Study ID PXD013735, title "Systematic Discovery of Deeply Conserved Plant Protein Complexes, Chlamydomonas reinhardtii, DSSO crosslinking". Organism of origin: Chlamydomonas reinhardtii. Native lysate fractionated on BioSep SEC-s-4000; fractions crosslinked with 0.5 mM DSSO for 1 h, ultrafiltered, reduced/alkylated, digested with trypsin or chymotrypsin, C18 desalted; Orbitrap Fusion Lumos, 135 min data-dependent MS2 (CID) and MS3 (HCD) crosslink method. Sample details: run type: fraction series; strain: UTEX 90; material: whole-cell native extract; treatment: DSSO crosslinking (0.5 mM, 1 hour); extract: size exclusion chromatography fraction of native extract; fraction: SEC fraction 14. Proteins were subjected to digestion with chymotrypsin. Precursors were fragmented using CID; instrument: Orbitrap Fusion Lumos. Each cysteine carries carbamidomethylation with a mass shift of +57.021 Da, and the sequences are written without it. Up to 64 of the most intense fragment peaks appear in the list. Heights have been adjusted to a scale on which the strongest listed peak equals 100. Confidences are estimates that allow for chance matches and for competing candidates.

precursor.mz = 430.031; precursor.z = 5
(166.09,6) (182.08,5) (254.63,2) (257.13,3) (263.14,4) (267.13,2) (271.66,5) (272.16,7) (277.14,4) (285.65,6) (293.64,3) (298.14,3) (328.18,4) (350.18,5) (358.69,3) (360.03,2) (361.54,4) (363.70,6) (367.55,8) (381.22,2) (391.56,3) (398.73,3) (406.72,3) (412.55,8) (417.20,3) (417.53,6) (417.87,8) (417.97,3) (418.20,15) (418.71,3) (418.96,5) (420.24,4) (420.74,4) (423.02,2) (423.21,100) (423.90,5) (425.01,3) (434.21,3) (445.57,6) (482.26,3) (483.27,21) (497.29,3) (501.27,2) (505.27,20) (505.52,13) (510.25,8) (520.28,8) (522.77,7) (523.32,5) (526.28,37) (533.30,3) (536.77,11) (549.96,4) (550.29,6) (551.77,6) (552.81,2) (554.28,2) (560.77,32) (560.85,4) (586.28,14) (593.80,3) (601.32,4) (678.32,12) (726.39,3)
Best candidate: unassigned